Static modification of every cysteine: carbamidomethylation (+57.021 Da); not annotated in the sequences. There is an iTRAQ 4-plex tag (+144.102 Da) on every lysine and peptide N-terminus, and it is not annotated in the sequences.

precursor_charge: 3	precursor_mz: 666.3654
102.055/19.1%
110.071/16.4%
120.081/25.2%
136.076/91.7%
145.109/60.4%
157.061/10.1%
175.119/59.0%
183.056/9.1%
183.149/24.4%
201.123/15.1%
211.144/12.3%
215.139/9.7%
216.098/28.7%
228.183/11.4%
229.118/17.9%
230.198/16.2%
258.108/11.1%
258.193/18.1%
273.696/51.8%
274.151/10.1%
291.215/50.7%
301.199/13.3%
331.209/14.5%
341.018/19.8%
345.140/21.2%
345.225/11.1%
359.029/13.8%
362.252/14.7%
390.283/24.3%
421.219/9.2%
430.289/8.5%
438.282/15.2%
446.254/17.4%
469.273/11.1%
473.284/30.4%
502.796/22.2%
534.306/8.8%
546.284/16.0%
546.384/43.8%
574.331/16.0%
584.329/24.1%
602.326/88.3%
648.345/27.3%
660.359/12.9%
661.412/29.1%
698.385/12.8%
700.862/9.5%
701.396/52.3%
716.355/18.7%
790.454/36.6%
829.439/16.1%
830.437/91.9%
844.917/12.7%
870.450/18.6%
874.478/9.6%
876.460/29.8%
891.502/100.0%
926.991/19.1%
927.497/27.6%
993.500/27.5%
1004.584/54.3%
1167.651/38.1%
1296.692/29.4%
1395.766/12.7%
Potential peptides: {"LSQEVEYLTEDVKR": 0.99}
Modifications: only the fixed ones
Formula: C82[13C]6H145N21[15N]2O29
Precursor error: +1.2 ppm
Explained intensity: 72%
Bond coverage: 12 of 13
Neutral mass: 1996.074 Da
Order not fixed by the main ion series: V12-K13
Peak labels:
175.119  y1
546.384  y3
273.696  y3++
661.412  y4
331.209  y4++
790.454  y5
891.502  y6
446.254  y6++
1004.584  y7
502.796  y7++
1167.651  y8
584.329  y8++
1296.692  y9
1395.766  y10
698.385  y10++
870.450  y13++
258.193  b1
345.225  b2
473.284  b3
602.326  b4
701.396  b5
830.437  b6
993.500  b7
430.289  y2-NH3
874.478  y6-NH3
230.198  a1
574.331  a4
660.359  parent-H2O+++
201.123  EV-CO internal
215.139  LT internal
216.098  SQ internal
229.118  EV internal
258.108  QE internal
345.140  SQE internal
102.055  immonium E
136.076  immonium Y
145.109  cleaved tag

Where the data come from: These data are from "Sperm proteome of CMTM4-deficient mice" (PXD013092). Taxonomy: Mus musculus. Sample details: material: sperm; itraq mix: Cmtm4 knockout and wild type. Protein digestion was performed with trypsin. Recorded on Q Exactive.